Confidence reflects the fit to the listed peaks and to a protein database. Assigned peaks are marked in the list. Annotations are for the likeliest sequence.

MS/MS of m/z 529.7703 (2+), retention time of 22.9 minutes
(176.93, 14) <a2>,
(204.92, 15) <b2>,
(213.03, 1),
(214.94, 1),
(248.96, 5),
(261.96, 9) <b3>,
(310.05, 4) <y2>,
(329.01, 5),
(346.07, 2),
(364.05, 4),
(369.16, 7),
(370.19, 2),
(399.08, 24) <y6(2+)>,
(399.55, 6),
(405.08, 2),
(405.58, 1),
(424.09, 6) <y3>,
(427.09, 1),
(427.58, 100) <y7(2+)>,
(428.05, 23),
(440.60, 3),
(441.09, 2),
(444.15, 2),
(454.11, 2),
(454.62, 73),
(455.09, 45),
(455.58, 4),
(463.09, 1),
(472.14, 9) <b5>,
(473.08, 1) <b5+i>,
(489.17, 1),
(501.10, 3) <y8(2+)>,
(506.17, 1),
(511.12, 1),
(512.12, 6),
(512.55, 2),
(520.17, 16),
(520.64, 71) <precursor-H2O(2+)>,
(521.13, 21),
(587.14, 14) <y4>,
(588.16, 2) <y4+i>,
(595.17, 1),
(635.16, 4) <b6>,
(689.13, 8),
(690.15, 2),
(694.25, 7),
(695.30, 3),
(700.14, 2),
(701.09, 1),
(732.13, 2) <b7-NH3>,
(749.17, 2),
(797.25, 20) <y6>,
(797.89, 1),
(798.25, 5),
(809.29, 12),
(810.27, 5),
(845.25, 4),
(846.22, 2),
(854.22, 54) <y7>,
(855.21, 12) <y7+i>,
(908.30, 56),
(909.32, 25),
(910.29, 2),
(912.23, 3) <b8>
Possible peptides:
1. GFGPIYNYK [99%]
Modified residues: none
Molecular formula: C52H71N11O13
Calculated monoisotopic mass: 1057.5233 Da
Mass error: +2.6 ppm
Share of listed intensity explained: 49%
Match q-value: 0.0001
Measured neutral mass: 1057.526 Da
Peptide ends: one end was not made by the enzyme
Order taken from the database: P4-I5

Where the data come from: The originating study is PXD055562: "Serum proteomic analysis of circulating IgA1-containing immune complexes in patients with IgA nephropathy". The sample derives from Homo sapiens. Peptides were generated by digestion with trypsin. Acquisition details: instrument LTQ Orbitrap Velos, fragmentation CID. Fragment m/z values are accurate only to about 0.5.